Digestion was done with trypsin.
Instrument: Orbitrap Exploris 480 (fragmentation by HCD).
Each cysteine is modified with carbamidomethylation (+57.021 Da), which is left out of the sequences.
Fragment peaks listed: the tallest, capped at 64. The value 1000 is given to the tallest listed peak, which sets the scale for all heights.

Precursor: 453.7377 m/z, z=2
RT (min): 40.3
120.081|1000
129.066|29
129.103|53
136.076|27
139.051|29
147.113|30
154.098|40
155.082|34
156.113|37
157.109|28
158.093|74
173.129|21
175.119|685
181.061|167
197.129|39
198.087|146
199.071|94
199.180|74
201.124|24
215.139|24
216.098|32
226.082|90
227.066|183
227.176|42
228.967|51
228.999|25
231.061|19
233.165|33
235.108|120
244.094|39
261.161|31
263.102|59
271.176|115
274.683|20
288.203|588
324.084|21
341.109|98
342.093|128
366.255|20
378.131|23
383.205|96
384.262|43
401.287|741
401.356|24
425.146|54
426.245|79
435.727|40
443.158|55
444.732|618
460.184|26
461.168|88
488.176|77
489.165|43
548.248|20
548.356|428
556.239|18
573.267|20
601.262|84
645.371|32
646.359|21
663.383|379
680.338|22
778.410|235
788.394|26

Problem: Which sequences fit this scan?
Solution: {"QDDFLIR": "99%"}

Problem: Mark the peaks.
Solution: 120.08 = imm(F), 157.11 = y1-H2O, 158.09 = y1-NH3, 175.12 = y1, 199.18 = int LI-CO, 216.10 = a2, 226.08 = b2-H2O, 227.07 = b2-NH3, 227.18 = int LI, 231.06 = int DD, 233.17 = int FL-CO, 235.11 = int DF-CO, 244.09 = b2, 261.16 = int FL, 263.10 = int DF, 271.18 = y2-NH3, 274.68 = y4 2+, 288.20 = y2, 341.11 = b3-H2O, 342.09 = b3-NH3, 378.13 = int DDF, 384.26 = y3-NH3, 401.29 = y3, 444.73 = prec-H2O 2+, 488.18 = b4-H2O, 489.17 = b4-NH3, 548.36 = y4, 601.26 = b5-H2O, 645.37 = y5-H2O, 646.36 = y5-NH3, 663.38 = y5, 778.41 = y6

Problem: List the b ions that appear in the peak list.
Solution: b2.

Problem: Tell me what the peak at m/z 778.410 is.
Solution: That's y6 at m/z 778.410, in other words the last 6 residues (DDFLIR), charge 1+.

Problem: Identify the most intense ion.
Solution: m/z 120.081 = imm(F); the immonium ion of phenylalanine.

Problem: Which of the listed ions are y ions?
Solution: y1, y2, y3, y4, y5 and y6.